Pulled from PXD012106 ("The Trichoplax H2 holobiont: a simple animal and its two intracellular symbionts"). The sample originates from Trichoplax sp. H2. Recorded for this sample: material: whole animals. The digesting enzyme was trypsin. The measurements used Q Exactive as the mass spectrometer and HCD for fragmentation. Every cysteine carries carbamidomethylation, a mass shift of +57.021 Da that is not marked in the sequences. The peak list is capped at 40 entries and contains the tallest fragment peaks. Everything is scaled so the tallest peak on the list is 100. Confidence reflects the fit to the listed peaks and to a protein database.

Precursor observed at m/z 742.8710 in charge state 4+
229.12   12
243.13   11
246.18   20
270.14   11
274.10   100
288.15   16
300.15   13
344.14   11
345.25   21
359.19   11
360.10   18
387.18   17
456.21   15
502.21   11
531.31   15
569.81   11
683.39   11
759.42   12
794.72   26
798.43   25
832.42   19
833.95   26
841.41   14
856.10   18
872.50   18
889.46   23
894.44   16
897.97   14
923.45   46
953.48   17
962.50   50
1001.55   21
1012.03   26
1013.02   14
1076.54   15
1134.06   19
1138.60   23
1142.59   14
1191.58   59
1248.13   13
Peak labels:
- y_2 +VK, 246.18
- y_3 +V, 345.25
- y_5 +AD, 531.31
- y_7 +EV, 759.42
- y_8 +L, 872.50
- y_9 +E, 1001.55
- y_10 +H, 1138.60
- y_10(2+), 569.81
- y_12(2+) +KV, 683.39
- y_14(2+) +TE, 798.43
- y_15(2+) +A, 833.95
- y_16(2+) +Q, 897.97
- y_17(2+) +E, 962.50
- y_18(2+) +V, 1012.03
- y_19(2+) +E, 1076.54
- y_20(2+) +D, 1134.06
- y_21(2+) +D, 1191.58
- y_21(3+), 794.72
- y_22(2+) +L, 1248.13
- y_22(3+), 832.42
- y_23(3+) +A, 856.10
- y_24(3+) +D, 894.44
- y_25(3+) +S, 923.45
- b_3 +SLS, 288.15
- y_16-NH3(2+), 889.46
- y_17-H2O(2+), 953.48
- b_3-H2O, 270.14
- b_5-H2O, 456.21
- int LD, 229.12
- int EL, 243.13
- int SDA, 274.10
- int DAL, 300.15
- int LDD, 344.14
- int TEK, 359.19
- int DDE, 360.10
- int LSDA, 387.18
Plausible peptides: {"SLSDALDDEVEQATEKVHELEVADVVK": "confident"}
Modified residues: none
Molecular formula: C126H206N32O50
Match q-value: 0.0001
Source protein: Vinculin (TRIADDRAFT_52110, B3RLT1)
Protein positions: 598-624
Observed mass: 2967.455 Da
Order taken from the database: S1-L2, T14-E15, K16-V17, E21-V22, A23-D24, V26-K27